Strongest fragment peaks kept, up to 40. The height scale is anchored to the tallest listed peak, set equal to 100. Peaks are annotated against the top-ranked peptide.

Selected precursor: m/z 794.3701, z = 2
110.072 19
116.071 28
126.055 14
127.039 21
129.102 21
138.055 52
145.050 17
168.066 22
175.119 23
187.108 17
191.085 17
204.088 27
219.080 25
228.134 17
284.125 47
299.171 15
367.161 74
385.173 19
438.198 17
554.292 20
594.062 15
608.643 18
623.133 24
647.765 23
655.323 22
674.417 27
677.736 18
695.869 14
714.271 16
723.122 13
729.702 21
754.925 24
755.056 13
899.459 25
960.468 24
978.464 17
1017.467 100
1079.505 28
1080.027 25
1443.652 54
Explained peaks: 116.071 = y1; 187.108 = y2; 191.085 = a2; 219.080 = b2; 284.125 = int(PAD); 385.173 = y4-18; 978.464 = y11-18; 1017.467 = b11
Proposed peptide: M(ox)ASSAKPEAGAPADTAP (high, 90%)
Modifications: oxidation on M1
Error: +0.6 ppm
Explained intensity: 26%
Cleavages seen: 4 of 16
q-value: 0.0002
Source protein: Membrane-trafficking protein (Tb09.211.1330, Q38E22)
Protein's organism: Trypanosoma brucei
Observed mass: 1586.726 Da

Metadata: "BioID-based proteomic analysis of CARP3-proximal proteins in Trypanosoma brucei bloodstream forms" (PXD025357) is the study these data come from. Sample source (organism): Trypanosoma brucei. Sample conditions: material: cells; time: bloodstream form. Cleavage enzyme: trypsin. The experiment used Q Exactive as its mass spectrometer. Fragments with a clear isotope pattern were recalculated as singly charged ions.